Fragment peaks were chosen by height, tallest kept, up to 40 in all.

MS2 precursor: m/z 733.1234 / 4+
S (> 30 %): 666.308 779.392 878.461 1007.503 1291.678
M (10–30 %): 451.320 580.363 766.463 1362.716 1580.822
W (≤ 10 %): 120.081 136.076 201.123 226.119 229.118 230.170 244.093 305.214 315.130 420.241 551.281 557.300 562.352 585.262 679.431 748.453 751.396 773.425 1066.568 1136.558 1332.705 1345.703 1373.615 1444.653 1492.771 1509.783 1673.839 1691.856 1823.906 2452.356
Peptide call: none found

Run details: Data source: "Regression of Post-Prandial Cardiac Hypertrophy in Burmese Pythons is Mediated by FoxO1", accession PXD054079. The sample under study is from Python bivittatus. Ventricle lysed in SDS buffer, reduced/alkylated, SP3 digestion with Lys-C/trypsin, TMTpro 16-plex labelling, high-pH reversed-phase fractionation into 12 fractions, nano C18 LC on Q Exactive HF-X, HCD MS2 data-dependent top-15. Recorded for this sample: material: heart ventricle tissue; mixed: pooled feeding timepoints (TMT multiplex). The enzyme used for digestion was trypsin. Analysis was carried out on Q Exactive HF-X. These are deconvoluted peaks, so an ion of higher charge, the precursor included, can appear at its 1+ m/z.